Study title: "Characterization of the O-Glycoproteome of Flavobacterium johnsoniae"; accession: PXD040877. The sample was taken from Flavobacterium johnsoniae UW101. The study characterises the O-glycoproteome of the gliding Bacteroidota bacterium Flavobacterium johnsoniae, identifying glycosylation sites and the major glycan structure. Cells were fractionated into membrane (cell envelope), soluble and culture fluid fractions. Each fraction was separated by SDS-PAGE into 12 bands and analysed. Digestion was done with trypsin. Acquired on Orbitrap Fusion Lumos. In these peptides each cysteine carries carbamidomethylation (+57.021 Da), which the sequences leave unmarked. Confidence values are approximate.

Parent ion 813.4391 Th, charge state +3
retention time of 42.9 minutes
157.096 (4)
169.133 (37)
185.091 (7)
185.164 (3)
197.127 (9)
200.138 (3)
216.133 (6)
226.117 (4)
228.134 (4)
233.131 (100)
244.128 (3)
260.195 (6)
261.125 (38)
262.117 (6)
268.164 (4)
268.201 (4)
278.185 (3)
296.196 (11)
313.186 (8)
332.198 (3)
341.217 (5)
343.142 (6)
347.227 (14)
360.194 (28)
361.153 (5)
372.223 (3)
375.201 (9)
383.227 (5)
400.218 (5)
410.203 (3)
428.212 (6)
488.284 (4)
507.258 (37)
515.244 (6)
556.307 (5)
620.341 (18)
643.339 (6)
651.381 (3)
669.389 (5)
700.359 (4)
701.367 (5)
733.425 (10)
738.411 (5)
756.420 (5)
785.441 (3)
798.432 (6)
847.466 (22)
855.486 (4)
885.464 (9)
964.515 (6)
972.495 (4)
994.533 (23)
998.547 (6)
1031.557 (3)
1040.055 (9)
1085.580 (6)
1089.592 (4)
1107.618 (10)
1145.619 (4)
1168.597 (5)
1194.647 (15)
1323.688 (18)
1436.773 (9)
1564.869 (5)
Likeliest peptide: M[Oxidation]IVSPSKDKLESLFNLICSLK (90%)
Theoretical neutral mass: 2437.2961 Da
Error: -0.2 ppm
Share of listed intensity explained: 77%
From protein: DEAD/DEAH box helicase domain protein (Fjoh_2613, A5FGM8)
Location: 209-229
Organism: Flavobacterium johnsoniae
Stretches of unproven order: M1-I2, S4-D8, L20-K21
Assigned peaks: 233.131 [a2]; 261.125 [b2]; 507.258 [y4]; 360.194 [b3]; 994.533 [y8]; 847.466 [y7]; 620.341 [y5]; 1323.688 [y11]; 1194.647 [y10]; 347.227 [y3]; 296.196 [b3-CH4SO]; 733.425 [y6]; 1107.618 [y9]; 375.201 [LFN internal]; 197.127 [b2-CH4SO]; 1436.773 [y12]; 1040.055 [y18 2+]; 313.186 [PSK internal]; 185.091 [SP internal]; 343.142 [ICS-H2O internal]; 428.212 [PSKD internal]; 216.133 [SK internal]; 262.117 [FN internal]; 260.195 [y2]; 1564.869 [y13]; 361.153 [ICS internal]; 556.307 [PSKDK internal]; 400.218 [SPSK internal]; 669.389 [PSKDKL internal]; 341.217 [NLI internal]; 383.227 [b4-CH4SO]; 488.284 [LFNL internal]; 1089.592 [y19 2+]; 228.134 [NL internal]; 157.096 [SP-CO internal]; 200.138 [NL-CO internal]; 372.223 [KDK internal]; 244.128 [KD internal]; 332.198 [a3]